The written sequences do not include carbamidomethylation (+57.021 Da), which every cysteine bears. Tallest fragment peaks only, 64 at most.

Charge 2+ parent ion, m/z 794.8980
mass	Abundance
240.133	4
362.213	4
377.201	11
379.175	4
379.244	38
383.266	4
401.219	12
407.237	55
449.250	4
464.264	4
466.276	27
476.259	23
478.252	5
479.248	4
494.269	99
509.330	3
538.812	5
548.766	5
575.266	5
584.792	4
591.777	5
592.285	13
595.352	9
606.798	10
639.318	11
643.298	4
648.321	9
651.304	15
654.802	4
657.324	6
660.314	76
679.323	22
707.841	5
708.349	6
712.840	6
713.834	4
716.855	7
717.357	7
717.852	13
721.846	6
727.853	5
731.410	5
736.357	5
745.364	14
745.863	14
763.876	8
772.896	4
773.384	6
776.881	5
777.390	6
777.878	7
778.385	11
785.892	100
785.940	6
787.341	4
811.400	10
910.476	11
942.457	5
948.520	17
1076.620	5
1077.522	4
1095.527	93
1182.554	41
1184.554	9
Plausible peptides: {"VGLHSPGYVSNTTEK": 0.99}
Calculated monoisotopic mass: 1587.7893 Da; Matched intensity: 80%; Bonds covered: 12 of 14; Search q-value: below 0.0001; Neutral mass: 1587.781 Da; Order not shown by the fragments: P6-Y8
Annotation:
785.89 precursor-H2O++
494.27 b5
1095.53 y10
660.31 y12++
407.24 b4
1182.55 y11
379.24 a4
466.28 a5
476.26 b5-H2O
679.32 y6
651.30 y12-H2O++
745.86 y14++ isotope
745.36 y14++
592.29 y5
377.20 y3
778.39 y7
910.48 b9
606.80 b12++
811.40 b8
648.32 b13-H2O++
716.86 y13++
717.36 y13++ isotope
712.84 b14-H2O++
721.85 b14++
657.32 b13++
708.35 y13-NH3++
478.25 y4
591.78 y11++
707.84 y13-H2O++
575.27 y5-NH3
736.36 y14-H2O++
1077.52 y10-H2O

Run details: Organism(s): Flavobacterium sp. F52. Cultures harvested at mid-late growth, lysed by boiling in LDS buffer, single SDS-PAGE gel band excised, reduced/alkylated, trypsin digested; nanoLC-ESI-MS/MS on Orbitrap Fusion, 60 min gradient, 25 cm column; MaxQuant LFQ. Sample conditions: strain: DSM2064 (UW101); material: whole cells; medium: minimal A medium with xyloglucan. Proteins were cut into peptides with trypsin. Tandem mass spectra were obtained on Orbitrap Fusion.